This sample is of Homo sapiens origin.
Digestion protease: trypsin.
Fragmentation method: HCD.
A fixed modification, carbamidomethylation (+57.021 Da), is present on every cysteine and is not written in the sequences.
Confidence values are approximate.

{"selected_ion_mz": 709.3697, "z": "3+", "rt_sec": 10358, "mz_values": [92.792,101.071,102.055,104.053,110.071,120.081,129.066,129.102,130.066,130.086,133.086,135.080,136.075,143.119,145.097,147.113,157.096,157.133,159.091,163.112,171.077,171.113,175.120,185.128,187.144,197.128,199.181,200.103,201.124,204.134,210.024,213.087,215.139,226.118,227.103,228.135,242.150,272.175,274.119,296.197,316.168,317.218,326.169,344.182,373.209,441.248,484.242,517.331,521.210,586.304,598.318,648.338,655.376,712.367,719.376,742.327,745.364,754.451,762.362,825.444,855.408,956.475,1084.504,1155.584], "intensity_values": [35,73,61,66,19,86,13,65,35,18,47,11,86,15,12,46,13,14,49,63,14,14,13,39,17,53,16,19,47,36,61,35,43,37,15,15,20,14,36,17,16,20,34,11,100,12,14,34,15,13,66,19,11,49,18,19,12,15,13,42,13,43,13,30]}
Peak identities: 373.21: y3; 101.07: immonium Q; 598.32: y5; 104.05: immonium M; 129.10: y1-H2O; 102.06: a1; 159.09: immonium W; 712.37: y6; 147.11: y1; 956.48: y8; 825.44: y7; 130.07: y2-NH3^2; 213.09: b2-H2O; 326.17: b3-H2O; 1155.58: y10; 130.09: y1-NH3; 484.24: y4-NH3; 441.25: internal LQAQ; 344.18: b3
Likeliest peptide: ETLISWLQAQMLNPQPEK
Reliability: 0.90
Could also be: none in contention
Modified residues: none
Share of listed intensity explained: 42%
Protein's organism: Homo sapiens
Neutral mass: 2125.087 Da
Order taken from the database: E1-L3, I4-Q8, A9-Q10, P14-Q15, P16-E17